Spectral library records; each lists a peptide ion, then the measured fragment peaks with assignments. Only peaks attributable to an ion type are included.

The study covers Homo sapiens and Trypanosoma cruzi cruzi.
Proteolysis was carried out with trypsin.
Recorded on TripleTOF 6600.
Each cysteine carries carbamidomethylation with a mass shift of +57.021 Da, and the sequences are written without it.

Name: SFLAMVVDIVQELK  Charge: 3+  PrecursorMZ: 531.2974
#1 207.12 (32) a2
#2 348.19 (34) b3
#3 357.17 (9) int VQE
#4 401.23 (23) b4-H2O
#5 419.23 (26) b4
#6 517.29 (44) y4
#7 550.28 (23) b5
#8 616.36 (47) y5
#9 621.34 (8) a6
#10 631.32 (10) b6-H2O
#11 649.34 (27) b6
#12 729.45 (14) y6
#13 844.48 (100) y7
#14 925.54 (4) y8-H2O
#15 943.53 (27) y8
Confidence in the match: 99%

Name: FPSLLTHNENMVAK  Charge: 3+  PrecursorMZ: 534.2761
#1 110.07 (12) immonium H
#2 120.08 (69) immonium F
#3 129.10 (9) y1-H2O
#4 130.09 (9) y1-NH3
#5 147.11 (18) y1
#6 217.13 (9) a2
#7 218.15 (31) y2
#8 314.21 (7) int SLL
#9 317.22 (7) y3
#10 562.31 (10) y5
#11 805.39 (33) y7
#12 942.45 (27) y8
#13 1043.50 (7) y9
#14 1138.55 (5) y10-H2O
#15 1153.56 (8) b10
#16 1156.57 (9) y10
#17 1269.65 (16) y11
#18 1356.70 (61) y12
#19 1436.72 (4) b13-H2O
#20 1453.75 (100) y13
Confidence in the match: 99%

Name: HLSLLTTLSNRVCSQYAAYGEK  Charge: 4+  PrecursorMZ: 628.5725
#1 110.07 (36) immonium H
#2 136.08 (27) immonium Y
#3 147.11 (18) y1
#4 251.15 (32) b2
#5 333.18 (25) y3
#6 433.25 (18) b4-H2O
#7 451.27 (45) b4
#8 496.23 (31) y4
#9 546.34 (13) b5-H2O
#10 564.35 (50) b5
#11 567.27 (42) y5
#12 638.30 (45) y6
#13 647.38 (36) b6-H2O
#14 748.43 (58) b7-H2O
#15 766.44 (36) b7
#16 801.39 (63) y7
#17 873.40 (31) y15 2+
#18 1632.76 (100) y14
#19 1846.84 (27) y16
Confidence in the match: 99%

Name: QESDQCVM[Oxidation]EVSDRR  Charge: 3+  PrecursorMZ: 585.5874
#1 166.11 (49) y2 2+
#2 175.12 (17) y1
#3 203.07 (16) int SD
#4 230.11 (27) a2
#5 241.09 (34) b2-NH3
#6 258.11 (19) b2
#7 328.12 (16) b3-NH3
#8 331.12 (17) int SDQ
#9 331.22 (45) y2
#10 442.15 (29) b4-H2O
#11 443.14 (20) b4-NH3
#12 495.25 (10) y8-H2O 2+
#13 516.25 (13) y4-NH3
#14 571.21 (14) b5-NH3
#15 632.34 (10) y5
#16 744.37 (14) y6-NH3
#17 813.86 (19) y13 2+
#18 891.41 (15) y7-NH3
#19 908.42 (21) y7
#20 1007.50 (42) y8
#21 1103.53 (41) y9-CH4SO
#22 1167.53 (71) y9
#23 1278.56 (57) y10-NH3
#24 1295.57 (60) y10
#25 1406.53 (13) b12-H2O
#26 1410.61 (26) y11
#27 1433.64 (78) y12-CH4SO
#28 1479.63 (20) y12-H2O
#29 1497.65 (100) y12
Confidence in the match: 99%

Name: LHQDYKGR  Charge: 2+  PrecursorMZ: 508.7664
#1 223.15 (14) a2
#2 251.15 (32) b2
#3 452.23 (43) y7 2+
#4 494.24 (8) b4
#5 523.30 (5) y4
#6 766.39 (100) y6
#7 903.45 (11) y7
Confidence in the match: 95%